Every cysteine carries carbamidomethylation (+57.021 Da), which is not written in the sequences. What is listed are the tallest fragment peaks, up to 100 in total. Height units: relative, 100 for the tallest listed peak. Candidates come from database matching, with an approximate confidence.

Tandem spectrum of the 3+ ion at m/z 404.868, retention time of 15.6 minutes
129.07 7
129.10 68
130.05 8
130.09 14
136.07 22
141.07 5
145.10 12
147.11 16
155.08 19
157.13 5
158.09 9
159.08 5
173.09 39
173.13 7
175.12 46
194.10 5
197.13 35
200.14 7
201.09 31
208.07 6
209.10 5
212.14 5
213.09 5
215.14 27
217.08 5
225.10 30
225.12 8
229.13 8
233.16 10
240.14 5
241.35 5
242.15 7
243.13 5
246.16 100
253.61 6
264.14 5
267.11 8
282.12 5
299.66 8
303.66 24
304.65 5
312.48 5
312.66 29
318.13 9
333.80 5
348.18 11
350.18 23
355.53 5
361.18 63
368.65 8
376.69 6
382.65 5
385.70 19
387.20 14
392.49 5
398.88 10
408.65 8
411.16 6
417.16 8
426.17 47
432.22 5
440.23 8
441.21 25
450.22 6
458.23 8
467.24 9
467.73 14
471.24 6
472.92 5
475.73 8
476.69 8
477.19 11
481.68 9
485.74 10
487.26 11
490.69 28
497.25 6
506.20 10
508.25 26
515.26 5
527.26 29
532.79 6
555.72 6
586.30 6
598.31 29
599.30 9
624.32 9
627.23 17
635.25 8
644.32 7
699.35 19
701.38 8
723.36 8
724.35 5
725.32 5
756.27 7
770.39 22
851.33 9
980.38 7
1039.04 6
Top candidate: ELAEATASQHR (near certain)
Modifications: none
Calculated mass: 1211.5895 Da
Bonds covered: 8 of 10
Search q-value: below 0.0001
Marked peaks:
y1-17	158.09
y1	175.12
a2	215.14
b2-18	225.12
b2	243.13
y4(2+)	264.14
y5(2+)	299.66
y6(2+)	350.18
y7-18(2+)	376.69
y7(2+)	385.70
y3	440.23
y8-18(2+)	441.21
y8(2+)	450.22
y9(2+)	485.74
y4	527.26
y5	598.31
y6	699.35
y7	770.39

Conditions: Sample: Cricetulus griseus. Experimental condition: strain: CHO-K1 (monoclonal antibody producing); material: cells; medium: SFM-II; treatment: temperature shift to 31 °C. Proteins were cut into peptides with trypsin. Fragment spectra were generated by HCD and measured on Orbitrap Eclipse.